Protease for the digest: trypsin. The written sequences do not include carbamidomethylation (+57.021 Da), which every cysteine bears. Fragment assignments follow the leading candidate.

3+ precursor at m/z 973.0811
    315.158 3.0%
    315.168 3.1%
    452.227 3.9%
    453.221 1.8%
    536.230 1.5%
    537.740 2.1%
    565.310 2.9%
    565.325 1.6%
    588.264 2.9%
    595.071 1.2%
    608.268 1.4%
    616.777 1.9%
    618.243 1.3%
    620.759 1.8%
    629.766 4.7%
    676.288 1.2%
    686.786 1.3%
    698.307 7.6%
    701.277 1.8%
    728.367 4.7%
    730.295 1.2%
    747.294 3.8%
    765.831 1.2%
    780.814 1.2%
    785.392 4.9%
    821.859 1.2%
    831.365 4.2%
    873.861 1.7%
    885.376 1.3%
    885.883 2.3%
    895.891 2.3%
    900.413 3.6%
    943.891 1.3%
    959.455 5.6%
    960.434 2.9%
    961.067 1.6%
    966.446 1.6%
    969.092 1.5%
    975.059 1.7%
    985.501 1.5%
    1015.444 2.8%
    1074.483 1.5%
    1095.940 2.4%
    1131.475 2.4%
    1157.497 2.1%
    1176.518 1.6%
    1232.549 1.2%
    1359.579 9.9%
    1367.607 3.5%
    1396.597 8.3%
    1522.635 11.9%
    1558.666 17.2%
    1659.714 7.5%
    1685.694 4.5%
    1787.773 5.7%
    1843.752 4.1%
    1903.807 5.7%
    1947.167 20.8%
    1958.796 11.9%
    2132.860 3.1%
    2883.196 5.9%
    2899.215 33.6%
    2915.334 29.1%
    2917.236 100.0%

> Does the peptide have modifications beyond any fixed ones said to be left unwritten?
Modifications to report: none.

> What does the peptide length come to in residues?
Number of residues: 25.

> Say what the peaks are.
315.17: y3
452.23: y4
537.74: b9^2
565.31: y5
588.26: b10^2
608.27: b11-NH3^2
616.78: b11^2
620.76: y11-H2O^2
629.77: y11^2
698.31: b12^2
728.37: y6
747.29: b6
785.39: y7
821.86: b14-NH3^2
885.38: b15-H2O^2
885.88: b15-NH3^2
900.41: y8
959.46: b8
1015.44: y9
1074.48: b9
1157.50: b10-H2O
1232.55: b11
1359.58: y12
1522.64: y13
1558.67: b13
1659.71: b14
1685.69: y14
1787.77: b15
1843.75: y16
1958.80: y17
2132.86: b18
2917.24: prec

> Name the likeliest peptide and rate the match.
DNMKEELVDTGYYTQDDDGYLHPAQ
Assignment confidence: 0.99

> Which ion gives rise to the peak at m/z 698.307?
For m/z 698.307, the assignment is b12^2: the first 12 residues (DNMKEELVDTGY), charge 2+.